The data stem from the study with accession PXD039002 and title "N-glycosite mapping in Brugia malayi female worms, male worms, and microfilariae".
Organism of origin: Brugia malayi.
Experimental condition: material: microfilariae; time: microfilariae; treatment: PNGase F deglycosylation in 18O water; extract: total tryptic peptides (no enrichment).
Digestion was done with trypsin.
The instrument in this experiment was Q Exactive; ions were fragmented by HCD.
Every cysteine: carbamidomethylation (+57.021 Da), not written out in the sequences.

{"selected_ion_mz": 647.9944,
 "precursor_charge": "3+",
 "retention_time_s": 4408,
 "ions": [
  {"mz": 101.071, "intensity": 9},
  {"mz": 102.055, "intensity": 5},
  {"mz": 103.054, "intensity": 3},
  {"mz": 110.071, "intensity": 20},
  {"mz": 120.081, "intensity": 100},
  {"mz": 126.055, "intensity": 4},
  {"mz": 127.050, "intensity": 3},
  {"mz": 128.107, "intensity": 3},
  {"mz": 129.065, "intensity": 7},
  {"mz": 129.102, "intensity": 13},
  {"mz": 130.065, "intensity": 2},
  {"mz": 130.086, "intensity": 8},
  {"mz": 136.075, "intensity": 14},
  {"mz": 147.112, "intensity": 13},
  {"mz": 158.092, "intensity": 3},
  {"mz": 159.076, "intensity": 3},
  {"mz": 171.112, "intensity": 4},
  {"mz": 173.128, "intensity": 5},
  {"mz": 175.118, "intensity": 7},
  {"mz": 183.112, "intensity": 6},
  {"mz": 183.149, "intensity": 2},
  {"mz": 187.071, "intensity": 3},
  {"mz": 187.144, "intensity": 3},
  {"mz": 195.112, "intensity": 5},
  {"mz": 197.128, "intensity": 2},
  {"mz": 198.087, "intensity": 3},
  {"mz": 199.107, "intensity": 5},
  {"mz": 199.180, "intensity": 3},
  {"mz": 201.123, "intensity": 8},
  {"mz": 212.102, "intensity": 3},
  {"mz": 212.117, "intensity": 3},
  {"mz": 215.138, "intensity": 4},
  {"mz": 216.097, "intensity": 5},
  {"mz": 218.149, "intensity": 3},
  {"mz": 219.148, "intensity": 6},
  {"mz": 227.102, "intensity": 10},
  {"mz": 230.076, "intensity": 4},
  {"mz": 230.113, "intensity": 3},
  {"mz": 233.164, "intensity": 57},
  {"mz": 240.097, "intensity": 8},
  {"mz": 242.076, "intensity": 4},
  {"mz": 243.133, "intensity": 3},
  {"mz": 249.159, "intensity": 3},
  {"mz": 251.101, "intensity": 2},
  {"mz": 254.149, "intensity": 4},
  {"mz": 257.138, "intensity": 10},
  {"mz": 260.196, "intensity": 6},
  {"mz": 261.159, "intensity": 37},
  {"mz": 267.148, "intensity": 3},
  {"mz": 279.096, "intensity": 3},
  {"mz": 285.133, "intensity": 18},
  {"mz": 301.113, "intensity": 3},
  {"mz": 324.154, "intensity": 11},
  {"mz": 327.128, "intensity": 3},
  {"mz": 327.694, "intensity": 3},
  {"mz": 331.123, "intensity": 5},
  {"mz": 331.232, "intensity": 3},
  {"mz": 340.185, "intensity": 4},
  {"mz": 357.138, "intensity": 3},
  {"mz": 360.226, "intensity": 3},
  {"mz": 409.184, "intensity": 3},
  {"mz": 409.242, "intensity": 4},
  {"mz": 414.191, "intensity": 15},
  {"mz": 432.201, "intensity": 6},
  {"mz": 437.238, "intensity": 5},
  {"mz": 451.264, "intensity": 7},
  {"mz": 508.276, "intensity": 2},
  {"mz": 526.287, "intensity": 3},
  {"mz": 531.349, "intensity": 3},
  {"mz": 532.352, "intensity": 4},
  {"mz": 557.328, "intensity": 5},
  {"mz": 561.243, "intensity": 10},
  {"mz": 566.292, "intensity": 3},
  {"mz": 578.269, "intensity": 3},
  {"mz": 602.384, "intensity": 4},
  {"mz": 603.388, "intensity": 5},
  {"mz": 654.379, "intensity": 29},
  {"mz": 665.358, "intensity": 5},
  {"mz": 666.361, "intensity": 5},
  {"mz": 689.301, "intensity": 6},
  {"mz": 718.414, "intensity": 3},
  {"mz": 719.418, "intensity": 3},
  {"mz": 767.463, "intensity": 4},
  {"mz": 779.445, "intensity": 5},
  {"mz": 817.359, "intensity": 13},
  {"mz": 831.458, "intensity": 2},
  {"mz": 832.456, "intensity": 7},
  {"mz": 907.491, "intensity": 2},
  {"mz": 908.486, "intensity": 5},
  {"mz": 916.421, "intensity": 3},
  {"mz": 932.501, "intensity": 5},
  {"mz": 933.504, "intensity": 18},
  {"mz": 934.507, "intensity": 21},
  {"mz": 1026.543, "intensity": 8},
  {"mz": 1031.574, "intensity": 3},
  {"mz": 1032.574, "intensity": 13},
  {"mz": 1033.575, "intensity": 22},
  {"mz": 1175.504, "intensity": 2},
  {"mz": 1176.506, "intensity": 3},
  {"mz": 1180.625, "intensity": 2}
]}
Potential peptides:
1. HFFEQQVGSDLPPEIAK, probability 0.99
Molecular formula: C89H132N22O27
Calculated monoisotopic mass: 1940.9632 Da
Precursor error: -1.0 ppm
Species: Brugia malayi
Measured neutral mass: 1940.961 Da
Peak identities: 101.071 [immonium Q], 102.055 [immonium E], 110.071 [immonium H], 120.081 [immonium F], 129.102 [y1-H2O], 130.086 [y1-NH3], 147.112 [y1], 201.123 [y2-NH3], 218.149 [y2], 257.138 [a2], 285.133 [b2], 324.154 [PPE internal], 327.694 [y6(2+)], 331.232 [y3], 340.185 [PEI internal], 409.184 [b6(2+)], 414.191 [b3-H2O], 432.201 [b3], 437.238 [LPPE internal], 508.276 [PPEIA internal], 557.328 [y5], 561.243 [b4], 654.379 [y6], 689.301 [b5], 767.463 [y7], 817.359 [b6], 916.421 [b7], 1026.543 [y10], 1175.504 [b10], 1176.506 [b10 isotope]
Apparently also in the isolation window: LGSQEIVDYIR, 2+, precursor 646.85. Ions: 171.112 [b2], 175.118 [y1], 451.264 [y3], 566.292 [y4], 665.358 [y5], 907.491 [y7]